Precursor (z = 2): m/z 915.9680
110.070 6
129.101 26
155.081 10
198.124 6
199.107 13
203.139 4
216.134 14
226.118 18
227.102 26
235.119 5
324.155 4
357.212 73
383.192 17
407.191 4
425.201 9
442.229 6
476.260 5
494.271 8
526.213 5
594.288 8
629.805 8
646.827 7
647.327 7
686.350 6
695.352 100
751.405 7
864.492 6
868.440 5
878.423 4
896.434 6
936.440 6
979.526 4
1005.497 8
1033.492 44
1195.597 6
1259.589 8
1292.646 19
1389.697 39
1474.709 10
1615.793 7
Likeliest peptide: SKPEPPSEDLGSLHPGAL
Posterior probability: 98%
Modified residues: none; Chemical formula: C80H127N21O28; Theoretical neutral mass: 1829.9159 Da; Precursor error: +3.0 ppm; Source protein: Arf-GAP with coiled-coil, ANK repeat and PH domain-containing protein 1 (ACAP1, Q15027); Protein positions: 557-574; Organism: Homo sapiens; Precursor neutral mass: 1829.921 Da
Peak annotations:
110.070 6 immonium H
129.101 26 unknown
155.081 10 internal-PG
198.124 6 b2-H2O
199.107 13 b2-NH3
203.139 4 y2
216.134 14 b2
226.118 18 internal-PGA
227.102 26 internal-PE
235.119 5 internal-HP
324.155 4 internal-PEP
357.212 73 y4
383.192 17 unknown
407.191 4 unknown
425.201 9 b4-NH3
442.229 6 b4
476.260 5 unknown
494.271 8 y5
526.213 5 internal-PPSED
594.288 8 unknown
629.805 8 unknown
646.827 7 y13²⁺
647.327 7 y13²⁺+i
686.350 6 y14-H2O²⁺
695.352 100 y14²⁺
751.405 7 y8
864.492 6 y9
868.440 5 unknown
878.423 4 unknown
896.434 6 unknown
936.440 6 unknown
979.526 4 y10
1005.497 8 unknown
1033.492 44 unknown
1195.597 6 y12
1259.589 8 unknown
1292.646 19 y13
1389.697 39 y14
1474.709 10 b14
1615.793 7 y16

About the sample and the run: Species of origin: Homo sapiens. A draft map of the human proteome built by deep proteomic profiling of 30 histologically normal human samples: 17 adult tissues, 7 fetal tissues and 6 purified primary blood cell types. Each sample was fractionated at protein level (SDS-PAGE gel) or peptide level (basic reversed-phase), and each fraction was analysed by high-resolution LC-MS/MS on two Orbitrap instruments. Sample conditions: clinical group: histologically normal; time: adult; material: CD8+ T cells; extract: basic reversed-phase peptide fractionation; method: basic reversed-phase fractionation, LTQ Orbitrap Elite; fraction: 02. Tandem mass spectra were obtained by HCD.